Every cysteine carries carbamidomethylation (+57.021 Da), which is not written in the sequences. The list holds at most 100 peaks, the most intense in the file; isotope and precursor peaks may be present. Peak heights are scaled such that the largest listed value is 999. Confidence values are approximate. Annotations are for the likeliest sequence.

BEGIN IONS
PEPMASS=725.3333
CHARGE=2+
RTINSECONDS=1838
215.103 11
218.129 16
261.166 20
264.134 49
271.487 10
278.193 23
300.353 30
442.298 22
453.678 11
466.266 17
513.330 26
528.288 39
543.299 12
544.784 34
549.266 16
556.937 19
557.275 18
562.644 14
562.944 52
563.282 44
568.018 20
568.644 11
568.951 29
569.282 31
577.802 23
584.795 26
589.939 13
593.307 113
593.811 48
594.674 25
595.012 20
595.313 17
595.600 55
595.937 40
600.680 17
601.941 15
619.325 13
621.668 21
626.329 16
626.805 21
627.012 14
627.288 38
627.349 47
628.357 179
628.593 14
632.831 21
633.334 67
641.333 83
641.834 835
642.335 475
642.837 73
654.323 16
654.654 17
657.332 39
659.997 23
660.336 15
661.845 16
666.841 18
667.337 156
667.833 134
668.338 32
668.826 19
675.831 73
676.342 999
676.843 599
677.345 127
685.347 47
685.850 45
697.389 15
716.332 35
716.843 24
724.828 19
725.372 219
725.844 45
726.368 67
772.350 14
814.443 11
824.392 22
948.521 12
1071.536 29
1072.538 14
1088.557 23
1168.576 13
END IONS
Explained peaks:
* 278.193 = y2
* 528.288 = y4
* 657.332 = y5
* 1088.557 = y9
* 544.784 = y9^2
* 593.307 = y10^2
* 641.834 = y11^2
* 261.166 = y2-NH3
* 1071.536 = y9-NH3
* 1168.576 = y10-NH3
* 584.795 = y10-NH3^2
* 632.831 = y11-H2O^2
* 264.134 = b3-H3PO4
* 676.342 = parent-H3PO4^2
* 716.332 = parent-H2O^2
* 593.811 = y10^2 13C
* 642.335 = y11^2 13C
* 642.837 = y11^2 13C2
* 676.843 = parent-H3PO4^2 13C
* 677.345 = parent-H3PO4^2 13C2
* 1072.538 = y9-NH3 13C
Leading candidate: S(ph)PPPGR(+6)DESYPR(+6)
Assignment confidence: 99%
Precursor mass error: +2.2 ppm | Share of listed intensity explained: 62% | Backbone bonds with an ion: 6 of 11 | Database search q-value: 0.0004 | Protein: Regulation of nuclear pre-mRNA domain-containing protein 2 (RPRD2, Q5VT52) | Position in protein: 769-780 | Precursor neutral mass: 1448.652 Da | Order not fixed by the main ion series: P4-D7, S9-Y10, P11-R12

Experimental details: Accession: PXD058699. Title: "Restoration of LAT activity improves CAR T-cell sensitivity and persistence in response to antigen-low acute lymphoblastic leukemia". The sample is from Homo sapiens. Recorded for this sample: strain: Jurkat (CD22BBz CAR clone) co-incubated with NALM6; material: cells; time: 15 min co-incubation; extract: phosphopeptides (TiO2 and Fe-NTA enrichment); fraction: high pH fraction 11. Peptides were produced with trypsin as the protease. Spectra were recorded on Q Exactive HF-X using HCD fragmentation.